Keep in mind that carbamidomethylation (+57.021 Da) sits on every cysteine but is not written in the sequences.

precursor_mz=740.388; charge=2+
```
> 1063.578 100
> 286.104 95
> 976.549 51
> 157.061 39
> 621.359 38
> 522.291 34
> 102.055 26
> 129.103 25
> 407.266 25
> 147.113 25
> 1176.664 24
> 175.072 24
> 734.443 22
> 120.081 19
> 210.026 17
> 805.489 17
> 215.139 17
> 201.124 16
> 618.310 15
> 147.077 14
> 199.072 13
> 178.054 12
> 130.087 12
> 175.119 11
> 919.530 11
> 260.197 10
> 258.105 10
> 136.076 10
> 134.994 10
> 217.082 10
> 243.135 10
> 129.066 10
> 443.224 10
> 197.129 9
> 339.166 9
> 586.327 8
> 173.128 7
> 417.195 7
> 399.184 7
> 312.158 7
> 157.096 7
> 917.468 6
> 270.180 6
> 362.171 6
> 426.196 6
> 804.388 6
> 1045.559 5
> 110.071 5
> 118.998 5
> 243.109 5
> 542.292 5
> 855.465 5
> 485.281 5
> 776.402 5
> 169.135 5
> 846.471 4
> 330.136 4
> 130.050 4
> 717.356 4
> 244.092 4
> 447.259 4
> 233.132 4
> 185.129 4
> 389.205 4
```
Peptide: SSELSGNAIVDFIK (almost certain)
Theoretical neutral mass: 1478.7617 Da | Bonds covered: 12 of 13 | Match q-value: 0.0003 | From protein: ADP-ribosylation factor guanine nucleotide-exchange factor SEC7 (SEC7, P11075) | Location: 1278-1291 | Protein's organism: Saccharomyces cerevisiae | Neutral mass: 1478.761 Da
Marked peaks:
102.055 imm(E)
120.081 imm(F)
129.103 y1-H2O
130.087 y1-NH3
147.077 a2
147.113 y1
157.061 b2-H2O
173.128 internal LS-CO
175.072 b2
185.129 internal AI
199.072 internal SE-H2O
201.124 internal LS
215.139 internal EL-CO
217.082 internal SE
243.109 internal GNA
243.135 internal EL
260.197 y2
286.104 b3-H2O
362.171 internal VDF
389.205 a4
399.184 b4-H2O
407.266 y3
417.195 b4
522.291 y4
621.359 y5
734.443 y6
805.489 y7
919.530 y8
976.549 y9
1045.559 y10-H2O
1063.578 y10
1176.664 y11

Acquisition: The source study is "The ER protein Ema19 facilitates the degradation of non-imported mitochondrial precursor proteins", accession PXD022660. Species listed for the study: Chlamydomonas reinhardtii and Saccharomyces cerevisiae. Enzymatic digestion was performed using trypsin. Instrument for these spectra: Q Exactive HF. Where isotope peaks gave a fragment's charge, it was converted to its singly charged m/z.